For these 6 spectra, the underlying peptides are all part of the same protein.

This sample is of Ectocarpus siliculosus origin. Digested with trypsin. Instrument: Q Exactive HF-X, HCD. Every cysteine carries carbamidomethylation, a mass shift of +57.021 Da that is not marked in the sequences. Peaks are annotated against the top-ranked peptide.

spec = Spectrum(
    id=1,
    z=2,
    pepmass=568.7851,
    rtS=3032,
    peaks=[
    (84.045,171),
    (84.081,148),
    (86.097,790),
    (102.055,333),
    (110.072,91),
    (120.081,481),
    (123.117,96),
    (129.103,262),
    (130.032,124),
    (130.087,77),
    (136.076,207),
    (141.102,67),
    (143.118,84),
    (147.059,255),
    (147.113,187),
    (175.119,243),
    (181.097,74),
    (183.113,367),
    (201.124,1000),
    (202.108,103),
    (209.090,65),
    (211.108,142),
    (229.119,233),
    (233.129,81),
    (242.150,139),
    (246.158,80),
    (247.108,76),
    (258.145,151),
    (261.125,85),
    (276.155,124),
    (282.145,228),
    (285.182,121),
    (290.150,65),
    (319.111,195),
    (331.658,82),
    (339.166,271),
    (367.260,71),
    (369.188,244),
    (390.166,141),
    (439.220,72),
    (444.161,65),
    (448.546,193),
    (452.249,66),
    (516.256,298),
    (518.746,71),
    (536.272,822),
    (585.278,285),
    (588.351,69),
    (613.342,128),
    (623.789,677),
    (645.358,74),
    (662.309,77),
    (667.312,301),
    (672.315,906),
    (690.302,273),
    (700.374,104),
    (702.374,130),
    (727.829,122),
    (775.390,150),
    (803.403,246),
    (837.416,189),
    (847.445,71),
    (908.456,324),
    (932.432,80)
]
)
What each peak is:
a2: 201.124
y4: 536.272
immonium L/I: 86.097
a1: 102.055
y8: 908.456
y5: 667.312
b4-18: 339.166
y1-18: 129.103
b2: 229.119
b3-18: 282.145
immonium Y: 136.076
y7: 837.416
y1: 147.113
immonium E-18: 84.045
y2-18: 258.145
immonium K-17: 84.081
b2-18: 211.108
internal-PYE: 390.166
internal-AGL: 242.150
y2: 276.155
internal-PY: 261.125
internal-PY-28: 233.129
y1-17: 130.087
y3: 439.220
b5-18: 452.249
Proposed peptide: EVAGLMPYEK, near certain, 99%

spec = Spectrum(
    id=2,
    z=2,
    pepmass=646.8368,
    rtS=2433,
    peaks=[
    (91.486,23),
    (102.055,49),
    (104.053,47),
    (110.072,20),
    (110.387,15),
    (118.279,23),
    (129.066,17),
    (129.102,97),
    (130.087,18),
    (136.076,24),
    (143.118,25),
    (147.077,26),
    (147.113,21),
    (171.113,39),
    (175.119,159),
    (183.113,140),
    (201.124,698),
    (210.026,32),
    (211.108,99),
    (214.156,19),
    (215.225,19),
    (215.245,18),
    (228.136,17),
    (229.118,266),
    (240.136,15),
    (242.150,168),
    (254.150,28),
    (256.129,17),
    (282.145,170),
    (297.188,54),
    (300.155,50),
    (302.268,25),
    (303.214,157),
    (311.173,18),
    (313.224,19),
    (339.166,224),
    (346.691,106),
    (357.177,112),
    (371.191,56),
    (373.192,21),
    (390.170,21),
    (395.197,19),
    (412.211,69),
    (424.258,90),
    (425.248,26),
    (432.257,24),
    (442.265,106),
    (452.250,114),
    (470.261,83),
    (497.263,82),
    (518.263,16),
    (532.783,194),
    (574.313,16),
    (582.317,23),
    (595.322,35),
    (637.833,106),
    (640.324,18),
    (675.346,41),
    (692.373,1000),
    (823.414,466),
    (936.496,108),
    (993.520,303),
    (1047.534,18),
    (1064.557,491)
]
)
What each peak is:
y5: 692.373
a2: 201.124
y9: 1064.557
y6: 823.414
y8: 993.520
b2: 229.118
b4-18: 339.166
y9^2: 532.783
b3-18: 282.145
internal-AGL: 242.150
y1: 175.119
y2: 303.214
b5-18: 452.250
b4: 357.177
y7: 936.496
y5^2: 346.691
a5: 442.265
prec-18^2: 637.833
b2-18: 211.108
b5: 470.261
y8^2: 497.263
y6^2: 412.211
b3: 300.155
a1: 102.055
immonium M: 104.053
y5-17: 675.346
internal-VA: 171.113
y4: 595.322
internal-VA-28: 143.118
y3: 432.257
immonium Y: 136.076
y10^2: 582.317
internal-AGLM: 373.192
internal-PYE: 390.170
y9-17: 1047.534
internal-VAG: 228.136
internal-AG: 129.066
internal-PYEK: 518.263
Proposed peptide: EVAGLMPYEKR, near certain, 99%

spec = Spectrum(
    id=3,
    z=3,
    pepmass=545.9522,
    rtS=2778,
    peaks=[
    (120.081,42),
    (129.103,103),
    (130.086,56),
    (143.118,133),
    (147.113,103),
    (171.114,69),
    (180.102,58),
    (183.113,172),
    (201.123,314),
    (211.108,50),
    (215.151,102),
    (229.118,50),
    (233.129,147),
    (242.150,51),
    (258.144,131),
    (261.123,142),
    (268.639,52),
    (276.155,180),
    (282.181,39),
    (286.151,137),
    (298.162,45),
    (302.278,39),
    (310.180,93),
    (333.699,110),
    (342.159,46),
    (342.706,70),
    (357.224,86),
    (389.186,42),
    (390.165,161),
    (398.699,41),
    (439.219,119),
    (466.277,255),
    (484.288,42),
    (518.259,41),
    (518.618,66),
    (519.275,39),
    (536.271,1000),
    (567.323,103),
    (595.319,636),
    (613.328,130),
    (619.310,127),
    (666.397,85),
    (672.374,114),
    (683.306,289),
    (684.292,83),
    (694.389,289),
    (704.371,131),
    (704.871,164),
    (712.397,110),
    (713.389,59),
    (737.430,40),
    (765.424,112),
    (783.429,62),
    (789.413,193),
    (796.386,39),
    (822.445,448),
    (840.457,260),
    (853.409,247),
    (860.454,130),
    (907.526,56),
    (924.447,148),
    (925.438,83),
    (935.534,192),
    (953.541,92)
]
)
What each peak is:
y4: 536.271
b5-18: 595.319
b8-18: 822.445
a2: 201.123
y5: 683.306
b6-18: 694.389
b8: 840.457
b4-18: 466.277
y7: 853.409
y7-64: 789.413
b9-18: 935.534
y2: 276.155
y12^2 isotope: 704.871
internal-PYE: 390.165
y8: 924.447
internal-PY-28: 233.129
internal-PY: 261.123
internal-RE: 286.151
internal-VA-28: 143.118
y2-18: 258.144
y12^2: 704.371
b5: 613.328
y8-64: 860.454
y5-64: 619.310
y3: 439.219
y12-64^2: 672.374
b7-18: 765.424
b6: 712.397
y1: 147.113
y1-18: 129.103
b3-18: 310.180
b9: 953.541
internal-VA: 171.114
b7: 783.429
y1-17: 130.086
y4^2: 268.639
internal-AGL: 242.150
b2-18: 211.108
b2: 229.118
y5^2: 342.159
b5-18^2: 298.162
b4: 484.288
internal-AGLM[Oxidation]: 389.186
y6^2: 398.699
y4-18: 518.259
y6: 796.386
Proposed peptide: EVVREVAGLM[Oxidation]PYEK, near certain, 99%

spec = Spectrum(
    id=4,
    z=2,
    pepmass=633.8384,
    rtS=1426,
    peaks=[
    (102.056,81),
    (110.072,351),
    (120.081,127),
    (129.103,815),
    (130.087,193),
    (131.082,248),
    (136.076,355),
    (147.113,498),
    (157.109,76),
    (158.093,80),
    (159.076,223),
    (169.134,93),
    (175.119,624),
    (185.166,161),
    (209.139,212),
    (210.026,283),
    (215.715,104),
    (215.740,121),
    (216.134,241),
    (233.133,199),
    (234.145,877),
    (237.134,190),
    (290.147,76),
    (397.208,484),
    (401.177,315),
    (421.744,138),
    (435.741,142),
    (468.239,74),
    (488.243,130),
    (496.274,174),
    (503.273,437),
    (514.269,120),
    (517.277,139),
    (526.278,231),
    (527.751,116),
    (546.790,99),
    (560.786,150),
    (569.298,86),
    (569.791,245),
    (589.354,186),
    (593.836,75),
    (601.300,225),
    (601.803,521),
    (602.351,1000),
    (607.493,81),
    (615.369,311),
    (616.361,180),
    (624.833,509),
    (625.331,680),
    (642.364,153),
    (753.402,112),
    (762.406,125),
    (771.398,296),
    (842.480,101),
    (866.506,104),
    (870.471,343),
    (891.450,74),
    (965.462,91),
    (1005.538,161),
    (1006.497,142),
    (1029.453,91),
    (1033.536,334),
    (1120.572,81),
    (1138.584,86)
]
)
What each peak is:
y2: 234.145
y1-18: 129.103
y5: 625.331
prec-18^2: 624.833
y1: 147.113
y3: 397.208
immonium Y: 136.076
b7: 870.471
b8: 1033.536
b3: 401.177
b6: 771.398
y2-18: 216.134
y1-17: 130.087
y4: 496.274
a8: 1005.538
b5: 642.364
b9^2: 560.786
b7^2: 435.741
b8^2: 517.277
b4: 514.269
y6: 753.402
y7: 866.506
a7: 842.480
y9-18^2: 546.790
b9: 1120.572
immonium E: 102.056
Proposed peptide: REDIKEVYSK, near certain, 99%

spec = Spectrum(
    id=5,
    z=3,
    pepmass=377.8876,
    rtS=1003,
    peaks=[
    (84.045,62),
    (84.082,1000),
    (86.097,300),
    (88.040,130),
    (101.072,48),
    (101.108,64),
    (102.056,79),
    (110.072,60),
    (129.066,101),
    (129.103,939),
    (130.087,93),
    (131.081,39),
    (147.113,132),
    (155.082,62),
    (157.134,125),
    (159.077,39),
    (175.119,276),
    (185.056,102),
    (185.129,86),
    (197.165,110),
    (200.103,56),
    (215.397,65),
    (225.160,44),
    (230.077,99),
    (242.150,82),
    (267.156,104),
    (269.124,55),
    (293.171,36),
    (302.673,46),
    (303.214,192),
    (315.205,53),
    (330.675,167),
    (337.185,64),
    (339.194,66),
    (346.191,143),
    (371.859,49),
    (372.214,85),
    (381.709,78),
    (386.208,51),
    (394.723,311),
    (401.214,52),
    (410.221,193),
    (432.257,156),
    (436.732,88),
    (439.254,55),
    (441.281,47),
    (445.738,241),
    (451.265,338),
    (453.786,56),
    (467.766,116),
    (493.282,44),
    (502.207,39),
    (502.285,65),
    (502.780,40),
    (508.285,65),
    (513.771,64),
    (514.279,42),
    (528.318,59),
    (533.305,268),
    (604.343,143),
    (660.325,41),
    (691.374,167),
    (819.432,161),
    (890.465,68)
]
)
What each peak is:
immonium K-17: 84.082
immonium L/I: 86.097
y1: 175.119
y4: 533.305
y9^2: 445.738
y8^2: 410.221
y2: 303.214
y6: 691.374
y8: 819.432
y3: 432.257
y6^2: 346.191
y5: 604.343
y4^2: 267.156
y9-18^2: 436.732
prec-17^3: 372.214
internal-LAG: 242.150
immonium E: 102.056
y7^2: 381.709
y9: 890.465
y10^2: 502.285
a1: 101.108
y6-18^2: 337.185
immonium E-18: 84.045
b6: 528.318
internal-AGA: 200.103
y8-18^2: 401.214
b5: 441.281
y5^2: 302.673
b2-17: 225.160
Proposed peptide: KLAGASATEKR, near certain, 99%

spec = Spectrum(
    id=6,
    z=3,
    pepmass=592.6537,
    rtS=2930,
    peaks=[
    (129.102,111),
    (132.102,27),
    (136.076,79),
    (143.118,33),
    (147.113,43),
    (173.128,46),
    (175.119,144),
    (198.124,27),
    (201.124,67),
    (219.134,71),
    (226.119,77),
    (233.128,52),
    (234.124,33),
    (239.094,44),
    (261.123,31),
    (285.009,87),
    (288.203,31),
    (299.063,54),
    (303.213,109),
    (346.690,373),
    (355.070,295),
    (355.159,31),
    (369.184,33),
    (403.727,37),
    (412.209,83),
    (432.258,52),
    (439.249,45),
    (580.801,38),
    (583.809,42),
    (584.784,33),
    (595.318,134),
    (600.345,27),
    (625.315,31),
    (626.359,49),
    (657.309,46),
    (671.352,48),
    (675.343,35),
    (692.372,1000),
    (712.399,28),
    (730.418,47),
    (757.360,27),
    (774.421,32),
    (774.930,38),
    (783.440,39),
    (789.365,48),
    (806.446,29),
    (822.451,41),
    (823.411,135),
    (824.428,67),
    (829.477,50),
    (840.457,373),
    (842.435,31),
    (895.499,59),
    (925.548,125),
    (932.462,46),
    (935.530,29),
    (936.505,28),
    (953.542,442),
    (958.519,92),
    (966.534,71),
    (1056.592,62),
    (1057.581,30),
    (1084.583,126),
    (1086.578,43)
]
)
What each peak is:
y5: 692.372
b9: 953.542
b8: 840.457
y5^2: 346.690
y1: 175.119
y6: 823.411
y4: 595.318
b10: 1084.583
a9: 925.548
y2: 303.213
y6^2: 412.209
immonium Y: 136.076
a2: 201.124
a10: 1056.592
internal-PY-28: 233.128
y3: 432.258
b8-18: 822.451
b7: 783.440
y5-17: 675.343
y13^2: 774.421
internal-PY: 261.123
b9-18: 935.530
y7: 936.505
b6: 712.399
Proposed peptide: EVVREVAGLMPYEKR, near certain, 99%

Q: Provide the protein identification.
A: 60S ribosomal protein L36 (Esi_0200_0017, D7FQH6).

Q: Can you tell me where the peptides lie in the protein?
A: KLAGASATEKR (7-17), EVVREVAGLMPYEK (39-52), EVVREVAGLMPYEKR (39-53), EVAGLMPYEK (43-52), EVAGLMPYEKR (43-53), REDIKEVYSK (87-96).

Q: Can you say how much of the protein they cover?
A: The sequence coverage is 36 of 104 residues, equal to 35%.